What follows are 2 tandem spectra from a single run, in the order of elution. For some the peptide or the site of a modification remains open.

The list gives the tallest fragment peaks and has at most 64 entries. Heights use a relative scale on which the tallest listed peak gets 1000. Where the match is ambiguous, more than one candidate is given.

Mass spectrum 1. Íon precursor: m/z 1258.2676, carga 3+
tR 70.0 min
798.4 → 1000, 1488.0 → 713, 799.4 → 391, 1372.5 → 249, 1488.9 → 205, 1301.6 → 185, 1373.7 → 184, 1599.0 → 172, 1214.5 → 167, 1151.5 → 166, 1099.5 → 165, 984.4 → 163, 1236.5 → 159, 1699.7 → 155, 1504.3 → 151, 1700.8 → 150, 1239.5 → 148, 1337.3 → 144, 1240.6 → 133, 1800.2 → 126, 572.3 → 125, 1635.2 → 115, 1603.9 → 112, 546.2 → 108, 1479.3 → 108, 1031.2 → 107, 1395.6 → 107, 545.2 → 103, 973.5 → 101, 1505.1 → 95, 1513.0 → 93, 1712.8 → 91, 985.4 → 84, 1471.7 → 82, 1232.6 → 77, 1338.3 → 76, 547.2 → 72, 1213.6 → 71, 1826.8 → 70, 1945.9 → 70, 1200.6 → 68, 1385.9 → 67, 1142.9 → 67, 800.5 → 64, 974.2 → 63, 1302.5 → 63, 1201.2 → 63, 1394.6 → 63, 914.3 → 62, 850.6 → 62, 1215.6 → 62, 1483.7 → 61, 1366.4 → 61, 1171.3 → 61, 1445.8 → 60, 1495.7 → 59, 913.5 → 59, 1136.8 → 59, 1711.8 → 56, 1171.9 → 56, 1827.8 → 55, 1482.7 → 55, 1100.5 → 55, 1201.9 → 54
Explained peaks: 798.4 (y(6)+), 1488.0 (b(28)++), 799.4 (y(6)+ isotope), 1372.5 (y(12)+), 1301.6 (y(11)+), 1373.7 (y(12)+ isotope), 1599.0 (y(29)++), 1214.5 (y(10)+), 1151.5 (b(21)++), 1099.5 (y(9)+), 984.4 (y(8)+), 1236.5 (b(23)++), 1699.7 (y(16)+), 1700.8 (y(16)+ isotope), 1337.3 (b(25)++), 572.3 (y(4)+), 1031.2 (y(19)++), 973.5 (y(18)++), 1513.0 (y(27)++), 985.4 (y(8)+ isotope), 1471.7 (y(13)+), 1232.6 (b(11)+), 1826.8 (b(16)+), 1945.9 (y(18)+), 1200.6 (b(22)++), 1302.5 (y(11)+ isotope), 1394.6 (b(26)++), 850.6 (y(16)++), 1483.7 (b(13)+ isotope), 1171.3 (y(32)+++), 913.5 (y(7)+), 1711.8 (b(15)+), 1827.8 (b(16)+ isotope), 1482.7 (b(13)+), 1100.5 (y(9)+ isotope), 1201.9 (y(22)++)
First choice: LFLMAGDQKVEHLNDDFVGGNVASDDADPEHLFR at M+1
How sure: 65%
Runners-up: LFLMAGDQKVEHLN(deam)DDFVGGNVASDDADPEHLFR (prob. 25%)
Either deamidation, or the instrument picked a heavier isotope.

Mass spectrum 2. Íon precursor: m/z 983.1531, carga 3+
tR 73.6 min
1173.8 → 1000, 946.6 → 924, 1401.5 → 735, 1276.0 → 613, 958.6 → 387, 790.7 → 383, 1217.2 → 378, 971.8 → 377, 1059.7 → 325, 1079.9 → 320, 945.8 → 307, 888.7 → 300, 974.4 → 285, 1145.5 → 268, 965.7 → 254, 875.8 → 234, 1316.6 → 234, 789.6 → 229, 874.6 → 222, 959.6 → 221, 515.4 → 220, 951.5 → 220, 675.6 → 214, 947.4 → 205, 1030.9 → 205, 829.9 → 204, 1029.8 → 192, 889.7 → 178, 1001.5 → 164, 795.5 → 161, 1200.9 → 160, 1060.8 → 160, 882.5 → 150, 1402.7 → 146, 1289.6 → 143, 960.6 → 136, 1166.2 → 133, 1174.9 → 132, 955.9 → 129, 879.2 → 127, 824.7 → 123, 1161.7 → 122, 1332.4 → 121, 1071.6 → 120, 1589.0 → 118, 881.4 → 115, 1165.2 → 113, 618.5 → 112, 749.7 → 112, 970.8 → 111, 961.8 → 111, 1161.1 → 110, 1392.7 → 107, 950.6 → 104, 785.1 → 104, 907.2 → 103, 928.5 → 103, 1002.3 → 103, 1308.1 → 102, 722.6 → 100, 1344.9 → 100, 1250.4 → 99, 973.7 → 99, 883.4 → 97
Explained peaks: 1173.8 (y(12)+), 946.6 (y(10)+), 1401.5 (b(28)++), 958.6 (b(10)-H2O+), 790.7 (y(8)+), 1217.2 (y(24)++), 1059.7 (y(11)+), 1079.9 (b(21)++), 1145.5 (y(22)++), 515.4 (b(5)+), 675.6 (y(7)+), 829.9 (y(16)++), 1001.5 (b(19)++), 1060.8 (y(11)+ isotope), 1402.7 (b(14)+), 1289.6 (b(13)+), 1174.9 (y(12)+ isotope), 879.2 (b(17)-H2O++), 1161.7 (b(12)+), 618.5 (y(6)+), 1344.9 (b(27)++)
First choice: ADTNLSGPGYANQIDAWNLGVN(deam)GGLMGIK
How sure: 98%
Protein match: Porin (BAE27_08655, A0A1E7YM41)

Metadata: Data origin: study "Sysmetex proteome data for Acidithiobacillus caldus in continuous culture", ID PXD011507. Source organism: Acidithiobacillus caldus. The sample: strain: DSM 8584; genome: GCF_000175575.2; setting: axenic continuous culture, 38 °C; medium: Mackintosh basal salt medium with 5 mM potassium tetrathionate, pH 2.0. Proteolysis was carried out with trypsin. The instrument was LTQ Orbitrap Elite, and the fragmentation method was CID. Fragment tolerance: 0.5 m/z.